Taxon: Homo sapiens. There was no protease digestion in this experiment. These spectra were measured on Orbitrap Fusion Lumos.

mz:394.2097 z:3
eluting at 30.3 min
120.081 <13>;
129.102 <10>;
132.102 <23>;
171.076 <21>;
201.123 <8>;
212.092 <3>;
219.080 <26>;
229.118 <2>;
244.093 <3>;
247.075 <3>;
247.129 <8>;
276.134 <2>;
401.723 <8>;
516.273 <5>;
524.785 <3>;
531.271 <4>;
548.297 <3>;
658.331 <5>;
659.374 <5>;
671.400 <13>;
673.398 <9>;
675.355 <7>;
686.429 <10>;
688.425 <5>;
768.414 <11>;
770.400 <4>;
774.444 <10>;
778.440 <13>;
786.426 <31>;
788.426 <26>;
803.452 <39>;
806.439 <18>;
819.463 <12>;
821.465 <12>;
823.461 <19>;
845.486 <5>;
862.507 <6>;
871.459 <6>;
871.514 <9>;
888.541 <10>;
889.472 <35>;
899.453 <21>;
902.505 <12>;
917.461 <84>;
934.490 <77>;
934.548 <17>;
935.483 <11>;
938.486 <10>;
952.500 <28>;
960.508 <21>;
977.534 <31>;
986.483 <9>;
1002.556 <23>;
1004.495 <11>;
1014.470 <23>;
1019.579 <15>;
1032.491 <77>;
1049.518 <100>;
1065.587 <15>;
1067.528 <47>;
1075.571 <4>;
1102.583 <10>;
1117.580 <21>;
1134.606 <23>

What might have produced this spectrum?
DMKRKFQDL
Certainty: 99%

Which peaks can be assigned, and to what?
132.102: y1, 247.129: y2, 934.548: y7, 1065.587: y8, 247.075: b2, 531.271: b4, 806.439: b6, 934.490: b7, 1049.518: b8, 229.118: y2-H2O, 524.785: y8-NH3^2+, 788.426: b6-H2O, 917.461: b7-NH3, 1032.491: b8-NH3, 219.080: a2, 778.440: a6, 244.093: internal QD, 276.134: internal FQ, 120.081: Imm-F

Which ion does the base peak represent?
It is b8 at m/z 1049.518: the first 8 residues (DMKRKFQD), charge 1+.

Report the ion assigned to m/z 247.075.
m/z 247.075 is due to b2, that is, the first 2 residues (DM), charge 1+.

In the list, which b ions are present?
b2, b4, b6, b7 and b8.